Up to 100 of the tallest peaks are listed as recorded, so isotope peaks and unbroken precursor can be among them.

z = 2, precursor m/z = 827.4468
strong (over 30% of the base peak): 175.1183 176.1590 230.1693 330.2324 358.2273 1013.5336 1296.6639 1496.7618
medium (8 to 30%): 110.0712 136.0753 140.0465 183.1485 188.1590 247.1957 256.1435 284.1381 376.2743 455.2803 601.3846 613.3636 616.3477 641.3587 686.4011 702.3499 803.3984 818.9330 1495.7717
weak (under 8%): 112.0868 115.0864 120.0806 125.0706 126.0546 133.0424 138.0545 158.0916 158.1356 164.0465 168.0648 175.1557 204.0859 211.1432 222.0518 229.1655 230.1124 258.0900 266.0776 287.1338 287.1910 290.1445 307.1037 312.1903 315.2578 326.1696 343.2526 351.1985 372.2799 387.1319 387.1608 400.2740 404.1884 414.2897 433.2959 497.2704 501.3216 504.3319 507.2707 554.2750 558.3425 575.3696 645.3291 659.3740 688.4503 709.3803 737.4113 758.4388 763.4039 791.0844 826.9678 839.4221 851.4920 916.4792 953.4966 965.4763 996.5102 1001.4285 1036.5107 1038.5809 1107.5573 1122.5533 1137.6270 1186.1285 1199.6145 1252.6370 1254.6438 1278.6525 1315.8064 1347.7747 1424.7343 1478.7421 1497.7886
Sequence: (tmt)-QPWPITGGAINDR
Certainty: almost certain
Modifications: a TMT 6/10/11-plex tag on the N-terminus
Chemical formula: C71[13C]4H117N20[15N]O21
Bond coverage: 11 of 12
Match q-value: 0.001
From protein: V-SNARE coiled-coil homology domain-containing protein (NEMVEDRAFT_v1g248457, A7T154)
Protein positions: 228-240
Taxon: Nematostella vectensis
Observed mass: 1652.879 Da
Stretches of unproven order: G8-A9
Labelled peaks:
112.0868: immonium R-NH3
158.0916: y1-NH3
175.1183: y1
183.1485: int PI-CO
211.1432: int PI
230.1693: cleaved tag
256.1435: int PW-CO
284.1381: int PW
287.1338: int TGGA
290.1445: y2
312.1903: int PIT
330.2324: a1
358.2273: b1
387.1608: y3-NH3
404.1884: y3
455.2803: b2
497.2704: int PITGGA
507.2707: y10++
613.3636: a3
641.3587: b3
645.3291: y6
702.3499: y7
803.3984: y8
818.9330: p-NH3++
851.4920: b5
916.4792: y9
996.5102: y10-NH3
1013.5336: y10
1137.6270: b9
1199.6145: y11
1278.6525: y12-H2O
1296.6639: y12

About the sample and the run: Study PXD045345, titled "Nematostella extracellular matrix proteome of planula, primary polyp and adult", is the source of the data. The biological source of the sample is Nematostella vectensis. Cleavage enzyme: trypsin. Spectra were acquired on Q Exactive.